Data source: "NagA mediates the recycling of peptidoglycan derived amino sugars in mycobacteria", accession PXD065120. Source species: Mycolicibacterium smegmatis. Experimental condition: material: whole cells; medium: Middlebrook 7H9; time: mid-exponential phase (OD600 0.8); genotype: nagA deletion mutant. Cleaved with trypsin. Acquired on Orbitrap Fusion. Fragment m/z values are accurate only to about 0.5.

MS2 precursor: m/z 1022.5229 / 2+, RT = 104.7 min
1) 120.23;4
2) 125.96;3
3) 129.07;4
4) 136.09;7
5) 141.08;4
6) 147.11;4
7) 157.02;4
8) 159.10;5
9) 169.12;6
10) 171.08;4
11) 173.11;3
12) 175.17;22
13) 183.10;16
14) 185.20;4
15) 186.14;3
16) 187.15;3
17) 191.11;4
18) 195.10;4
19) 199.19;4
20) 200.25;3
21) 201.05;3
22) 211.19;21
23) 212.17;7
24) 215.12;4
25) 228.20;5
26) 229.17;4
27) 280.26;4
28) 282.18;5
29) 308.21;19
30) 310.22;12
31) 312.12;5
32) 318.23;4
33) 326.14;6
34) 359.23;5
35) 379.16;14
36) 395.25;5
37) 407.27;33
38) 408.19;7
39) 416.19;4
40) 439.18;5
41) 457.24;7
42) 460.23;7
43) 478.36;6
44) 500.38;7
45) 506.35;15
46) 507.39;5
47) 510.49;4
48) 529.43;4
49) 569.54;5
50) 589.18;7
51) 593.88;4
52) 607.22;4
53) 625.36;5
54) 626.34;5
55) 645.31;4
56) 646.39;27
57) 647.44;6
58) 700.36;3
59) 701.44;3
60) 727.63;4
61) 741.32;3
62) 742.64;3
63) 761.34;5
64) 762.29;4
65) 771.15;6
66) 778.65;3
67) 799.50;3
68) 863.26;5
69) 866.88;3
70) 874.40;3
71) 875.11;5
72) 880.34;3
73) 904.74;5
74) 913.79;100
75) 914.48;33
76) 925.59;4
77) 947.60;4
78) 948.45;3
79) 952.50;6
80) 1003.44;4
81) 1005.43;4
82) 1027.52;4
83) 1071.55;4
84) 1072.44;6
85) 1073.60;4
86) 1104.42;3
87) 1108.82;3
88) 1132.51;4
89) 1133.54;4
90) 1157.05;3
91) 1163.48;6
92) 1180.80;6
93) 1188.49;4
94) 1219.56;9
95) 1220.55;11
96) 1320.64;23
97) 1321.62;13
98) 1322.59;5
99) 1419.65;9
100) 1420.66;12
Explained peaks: y16++ (913.79), y5 (646.39), y11 (1320.64), y1 (175.17), y11 isotope (1321.62), y12 (1419.65), y10 (1219.56), y4 (460.23), y5 isotope (647.44), y6 (761.34), b4-H2O (395.25), W immonium (159.10), b6 (625.36), y8 (1003.44), y9 (1132.51), a2 (191.11), y7 (874.40)
What it could be:
#1 FAPPLVVTSEEIDWAVDR, high
Elemental formula: C94H142N22O29; Calculated monoisotopic mass: 2043.0313 Da; Share of listed intensity explained: 33%; Cleavages seen: 11 of 17; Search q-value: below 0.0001; Order taken from the database: F1-A2, P3-V6, A15-D17